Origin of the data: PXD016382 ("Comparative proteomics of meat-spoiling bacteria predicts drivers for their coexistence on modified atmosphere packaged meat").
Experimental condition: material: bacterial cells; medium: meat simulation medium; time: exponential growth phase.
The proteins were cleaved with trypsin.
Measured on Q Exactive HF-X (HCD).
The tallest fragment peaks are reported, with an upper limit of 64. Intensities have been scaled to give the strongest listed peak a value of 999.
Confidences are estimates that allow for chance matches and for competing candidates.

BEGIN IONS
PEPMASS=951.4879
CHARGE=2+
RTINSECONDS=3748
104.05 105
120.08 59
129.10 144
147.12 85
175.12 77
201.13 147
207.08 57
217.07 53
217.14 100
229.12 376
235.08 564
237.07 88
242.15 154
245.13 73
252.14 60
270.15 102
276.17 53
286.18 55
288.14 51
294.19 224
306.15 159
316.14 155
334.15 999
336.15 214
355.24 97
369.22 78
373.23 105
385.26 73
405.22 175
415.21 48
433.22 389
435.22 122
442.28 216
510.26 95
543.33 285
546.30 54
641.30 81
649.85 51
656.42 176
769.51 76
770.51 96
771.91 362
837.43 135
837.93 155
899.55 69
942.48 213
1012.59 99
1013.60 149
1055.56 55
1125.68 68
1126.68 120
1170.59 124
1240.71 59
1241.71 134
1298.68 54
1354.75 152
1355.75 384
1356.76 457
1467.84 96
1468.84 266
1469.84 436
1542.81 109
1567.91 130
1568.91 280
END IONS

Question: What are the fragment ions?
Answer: [(104.05, "M immonium"), (120.08, "F immonium"), (129.10, "y1-18"), (147.12, "y1"), (201.13, "a2"), (229.12, "b2"), (276.17, "y2-18"), (294.19, "y2"), (373.23, "int PFK"), (405.22, "y3-18"), (510.26, "y4"), (641.30, "y5"), (649.85, "y11^2+"), (771.91, "y13^2+"), (837.43, "y14^2+"), (837.93, "y14^2+ isotope"), (942.48, "parent-18^2+"), (1055.56, "y9"), (1170.59, "y10"), (1298.68, "y11"), (1542.81, "y13")]

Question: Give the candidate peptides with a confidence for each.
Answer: EVMPFKDLTTVMSEFK
How sure: very strong, 99%
Other candidates: none close
Probably mixed in: M(+15.99)SVVINDLNEIITGPLR, charge 2, m/z 950.53; its peaks: y1 175.12, b2 235.08, b3 334.15, y3 385.26, b4 433.22, y4 442.28, y5 543.33, b5 546.30, y6 656.42, y7 769.51, y9 1012.59, y10 1125.68, y11 1240.71, y12 1354.75, y13 1467.84